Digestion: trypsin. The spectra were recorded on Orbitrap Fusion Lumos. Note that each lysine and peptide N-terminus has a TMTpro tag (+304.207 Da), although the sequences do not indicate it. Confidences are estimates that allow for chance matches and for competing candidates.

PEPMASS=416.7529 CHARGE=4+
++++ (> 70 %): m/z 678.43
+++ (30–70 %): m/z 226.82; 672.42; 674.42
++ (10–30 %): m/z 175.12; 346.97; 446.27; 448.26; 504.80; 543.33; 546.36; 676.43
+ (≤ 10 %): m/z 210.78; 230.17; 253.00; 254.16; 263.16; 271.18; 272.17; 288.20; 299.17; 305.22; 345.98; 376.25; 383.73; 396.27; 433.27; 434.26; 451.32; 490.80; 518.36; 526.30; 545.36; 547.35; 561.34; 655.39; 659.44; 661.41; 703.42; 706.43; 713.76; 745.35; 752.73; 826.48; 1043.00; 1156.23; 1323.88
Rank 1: ARPHELLPGTLR, probability 99%
Chemical formula: C68[13C]7H127N21[15N]2O19; Monoisotopic mass: 1662.9854 Da; Precursor mass error: -1.8 ppm; Bond coverage: 8 of 11; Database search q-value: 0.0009; Precursor neutral mass: 1662.982 Da; Order taken from the database: R2-H4, G9-T10
Peaks accounted for: 175.12: y1, 263.16: y5-18^2, 271.18: y2-17, 272.17: y5^2, 288.20: y2, 299.17: b5^3, 305.22: cleaved tag, 376.25: b1, 383.73: b4^2, 446.27: y4, 448.26: b5^2, 504.80: b6^2, 526.30: y5-17, 543.33: y5, 561.34: b7^2